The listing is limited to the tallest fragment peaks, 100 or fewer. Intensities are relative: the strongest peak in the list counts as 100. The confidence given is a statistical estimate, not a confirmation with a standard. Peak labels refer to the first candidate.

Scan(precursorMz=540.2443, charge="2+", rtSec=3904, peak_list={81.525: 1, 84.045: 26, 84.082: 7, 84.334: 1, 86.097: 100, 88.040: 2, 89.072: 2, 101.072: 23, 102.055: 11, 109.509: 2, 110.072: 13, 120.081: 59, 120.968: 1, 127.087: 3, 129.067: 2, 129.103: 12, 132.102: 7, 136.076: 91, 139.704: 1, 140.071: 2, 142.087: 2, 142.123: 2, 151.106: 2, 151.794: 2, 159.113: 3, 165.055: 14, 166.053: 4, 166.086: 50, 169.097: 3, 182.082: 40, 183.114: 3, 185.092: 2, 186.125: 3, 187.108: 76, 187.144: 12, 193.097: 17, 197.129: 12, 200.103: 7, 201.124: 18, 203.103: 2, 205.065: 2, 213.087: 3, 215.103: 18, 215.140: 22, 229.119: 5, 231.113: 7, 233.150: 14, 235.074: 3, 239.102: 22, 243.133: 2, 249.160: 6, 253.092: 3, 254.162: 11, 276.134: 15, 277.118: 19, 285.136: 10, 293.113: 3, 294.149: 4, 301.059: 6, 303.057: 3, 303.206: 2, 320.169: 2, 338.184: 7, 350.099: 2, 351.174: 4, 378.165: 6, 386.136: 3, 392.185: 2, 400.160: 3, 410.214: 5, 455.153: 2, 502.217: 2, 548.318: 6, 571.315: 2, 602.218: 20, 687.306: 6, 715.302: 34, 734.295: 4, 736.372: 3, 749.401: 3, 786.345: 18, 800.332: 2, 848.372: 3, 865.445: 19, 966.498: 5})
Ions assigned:
166.086 → y1
294.149 → y2
285.136 → b2
400.160 → b3
602.218 → b5
715.302 → b6
786.345 → b7
276.134 → y2-H2O
277.118 → y2-NH3
687.306 → a6
455.153 → HDSD internal
84.045 → imm. Q-NH3
86.097 → imm. L/I
88.040 → imm. D
101.072 → imm. Q
110.072 → imm. H
120.081 → imm. F
Top hit: FHDSDLAQF
Confidence: 99%
Formula: C49H66N12O16
Mass error: +1.9 ppm
Explained intensity: 41%
Backbone bonds with an ion: 6 of 8
From protein: Tripeptidyl-peptidase 1 (TPP1, O14773)
Organism: Homo sapiens
Neutral mass: 1078.474 Da
Stretches of unproven order: F1-H2, S4-D5

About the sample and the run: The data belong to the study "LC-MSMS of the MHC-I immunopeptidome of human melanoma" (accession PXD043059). Source organism: Homo sapiens. Sample details: extract: MHC class I immunoprecipitated peptides. The peptides went into the measurement without being digested by a protease. The mass spectrometer was orbitrap.